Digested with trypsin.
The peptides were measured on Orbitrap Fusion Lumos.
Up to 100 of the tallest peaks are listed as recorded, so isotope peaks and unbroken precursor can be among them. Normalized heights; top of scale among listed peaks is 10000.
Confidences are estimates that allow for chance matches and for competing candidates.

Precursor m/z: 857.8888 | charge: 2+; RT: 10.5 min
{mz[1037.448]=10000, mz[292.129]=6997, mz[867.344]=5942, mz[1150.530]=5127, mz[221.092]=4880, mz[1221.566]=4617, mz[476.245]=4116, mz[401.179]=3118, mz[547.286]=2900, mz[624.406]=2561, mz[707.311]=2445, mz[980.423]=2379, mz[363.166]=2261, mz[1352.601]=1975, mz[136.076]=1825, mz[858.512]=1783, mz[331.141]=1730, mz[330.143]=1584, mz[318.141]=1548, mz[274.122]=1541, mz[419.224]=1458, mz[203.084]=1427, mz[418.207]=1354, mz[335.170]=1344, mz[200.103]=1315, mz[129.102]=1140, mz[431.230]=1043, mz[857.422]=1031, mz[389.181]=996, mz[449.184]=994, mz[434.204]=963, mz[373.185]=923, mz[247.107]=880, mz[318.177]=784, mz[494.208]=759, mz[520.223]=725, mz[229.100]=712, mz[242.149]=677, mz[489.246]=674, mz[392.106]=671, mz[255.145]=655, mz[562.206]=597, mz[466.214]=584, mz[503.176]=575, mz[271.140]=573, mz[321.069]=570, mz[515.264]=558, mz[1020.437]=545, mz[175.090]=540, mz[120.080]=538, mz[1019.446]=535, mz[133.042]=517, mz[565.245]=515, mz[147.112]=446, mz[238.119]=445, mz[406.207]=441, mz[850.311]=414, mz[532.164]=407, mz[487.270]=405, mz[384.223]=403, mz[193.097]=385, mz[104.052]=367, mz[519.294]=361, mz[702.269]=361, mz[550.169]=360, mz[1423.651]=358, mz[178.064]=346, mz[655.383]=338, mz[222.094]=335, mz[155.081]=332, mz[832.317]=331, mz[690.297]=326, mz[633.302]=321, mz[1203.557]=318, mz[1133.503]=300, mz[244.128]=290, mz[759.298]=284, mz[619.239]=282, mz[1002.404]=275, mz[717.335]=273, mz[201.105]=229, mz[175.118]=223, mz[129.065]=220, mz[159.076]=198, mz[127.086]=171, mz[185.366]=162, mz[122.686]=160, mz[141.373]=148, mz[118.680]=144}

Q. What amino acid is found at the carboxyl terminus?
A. Lysine (K).

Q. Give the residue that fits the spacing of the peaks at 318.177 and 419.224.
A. The two peaks differ by 101.047; this matches threonine (T), residue mass 101.048.

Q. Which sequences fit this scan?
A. YGAAMALGIC[Carbamidomethyl]C[Carbamidomethyl]AGTGNK - very high

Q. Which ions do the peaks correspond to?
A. imm(M) 104.052, internal GA 129.065, y1-H2O 129.102, imm(C(cam)) 133.042, imm(Y) 136.076, y1 147.112, internal GT 159.076, a2 193.097, internal GAA 200.103, internal GAA iso1 201.105, b2-H2O 203.084, b2 221.092, b2 iso1 222.094, internal ALG 242.149, y2-NH3 244.128, b3-H2O 274.122, b3 292.129, y3 318.177, internal C[Carbamidomethyl]C[Carbamidomethyl] 321.069, internal GIC[Carbamidomethyl] 331.141, a4 335.170, b4 363.166, internal C[Carbamidomethyl]C[Carbamidomethyl]A 392.106, y4 419.224, a5 466.214, y5 476.245, b5 494.208, y6 547.286, b6 565.245, y7 707.311, b8-H2O 717.335, y8-NH3 850.311, y8 867.344, y9 980.423, y10-H2O 1019.446, y10 1037.448, y11-NH3 1133.503, y11 1150.530, y12-H2O 1203.557, y12 1221.566, y13 1352.601, y14 1423.651